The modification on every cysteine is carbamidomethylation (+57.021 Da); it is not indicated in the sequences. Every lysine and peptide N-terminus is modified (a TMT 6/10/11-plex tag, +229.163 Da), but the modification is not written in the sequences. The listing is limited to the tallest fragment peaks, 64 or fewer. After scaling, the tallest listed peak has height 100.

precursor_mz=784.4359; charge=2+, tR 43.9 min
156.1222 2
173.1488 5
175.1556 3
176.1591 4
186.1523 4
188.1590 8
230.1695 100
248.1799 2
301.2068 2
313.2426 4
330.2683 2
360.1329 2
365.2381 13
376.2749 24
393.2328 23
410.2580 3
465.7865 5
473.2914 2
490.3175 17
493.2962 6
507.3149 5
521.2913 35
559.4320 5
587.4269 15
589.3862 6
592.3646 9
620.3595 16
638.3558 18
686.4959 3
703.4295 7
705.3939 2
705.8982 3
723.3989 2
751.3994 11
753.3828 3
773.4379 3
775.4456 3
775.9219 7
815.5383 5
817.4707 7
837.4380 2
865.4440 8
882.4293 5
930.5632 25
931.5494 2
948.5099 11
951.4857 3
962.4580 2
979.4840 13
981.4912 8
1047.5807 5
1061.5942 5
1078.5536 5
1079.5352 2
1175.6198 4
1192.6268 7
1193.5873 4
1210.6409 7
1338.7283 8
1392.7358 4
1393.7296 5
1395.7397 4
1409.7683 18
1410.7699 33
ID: YQVMNNVNK
Confidence: 99%
Formula: C63[13C]8H116N16[15N]2O19S | Monoisotopic mass: 1566.8594 Da | Error: -1.4 ppm | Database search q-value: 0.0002 | Precursor neutral mass: 1566.857 Da | Stretches of unproven order: none
Peak annotations:
156.1222 2 unassigned
173.1488 5 unassigned
175.1556 3 unassigned
176.1591 4 unassigned
186.1523 4 unassigned
188.1590 8 unassigned
230.1695 100 cleaved tag
248.1799 2 unassigned
301.2068 2 unassigned
313.2426 4 unassigned
330.2683 2 unassigned
360.1329 2 internal MNN
365.2381 13 a1
376.2749 24 y1
393.2328 23 b1
410.2580 3 unassigned
465.7865 5 unassigned
473.2914 2 y2-NH3
490.3175 17 y2
493.2962 6 a2
507.3149 5 unassigned
521.2913 35 b2
559.4320 5 unassigned
587.4269 15 unassigned
589.3862 6 y3
592.3646 9 a3
620.3595 16 b3
638.3558 18 unassigned
686.4959 3 unassigned
703.4295 7 y4
705.3939 2 unassigned
705.8982 3 unassigned
723.3989 2 unassigned
751.3994 11 b4
753.3828 3 unassigned
773.4379 3 unassigned
775.4456 3 unassigned
775.9219 7 precursor-NH3^2
815.5383 5 unassigned
817.4707 7 y5
837.4380 2 unassigned
865.4440 8 b5
882.4293 5 unassigned
930.5632 25 unassigned
931.5494 2 unassigned
948.5099 11 y6
951.4857 3 a6
962.4580 2 b6-NH3
979.4840 13 b6
981.4912 8 unassigned
1047.5807 5 y7
1061.5942 5 unassigned
1078.5536 5 b7
1079.5352 2 unassigned
1175.6198 4 unassigned
1192.6268 7 unassigned
1193.5873 4 unassigned
1210.6409 7 unassigned
1338.7283 8 unassigned
1392.7358 4 unassigned
1393.7296 5 unassigned
1395.7397 4 unassigned
1409.7683 18 unassigned
1410.7699 33 unassigned

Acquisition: Organisms in this study: Homo sapiens and Mus musculus. The sample: method: TMT isobaric labelling, high pH reversed-phase fractionation, nanoLC-MS/MS DDA; fraction: fraction 3. Enzyme: trypsin. Dissociation method: HCD.